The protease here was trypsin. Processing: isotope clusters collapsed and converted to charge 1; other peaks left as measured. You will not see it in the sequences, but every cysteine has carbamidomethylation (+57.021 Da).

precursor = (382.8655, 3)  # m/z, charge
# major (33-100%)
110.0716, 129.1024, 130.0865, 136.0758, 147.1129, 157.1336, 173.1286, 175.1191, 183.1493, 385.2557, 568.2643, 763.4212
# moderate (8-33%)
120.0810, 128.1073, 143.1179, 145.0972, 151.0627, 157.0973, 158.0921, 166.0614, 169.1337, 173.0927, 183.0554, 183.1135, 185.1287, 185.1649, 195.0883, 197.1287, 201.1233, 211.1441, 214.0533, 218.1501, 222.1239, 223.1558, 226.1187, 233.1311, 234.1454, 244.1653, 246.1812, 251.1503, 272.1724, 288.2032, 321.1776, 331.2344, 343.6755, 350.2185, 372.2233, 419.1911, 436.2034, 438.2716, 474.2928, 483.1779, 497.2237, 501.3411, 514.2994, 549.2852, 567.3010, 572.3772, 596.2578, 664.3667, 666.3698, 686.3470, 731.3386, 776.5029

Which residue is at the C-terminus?
Lysine, symbol K.

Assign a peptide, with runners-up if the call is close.
TM[Oxidation]LVHLN[Deamidated]SSK
Conf.: almost certain

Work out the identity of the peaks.
110.07,imm H
129.10,y1-H2O
130.09,y1-NH3
147.11,y1
234.15,y2
321.18,y3
343.68,y6++
436.20,y4
549.29,y5
686.35,y6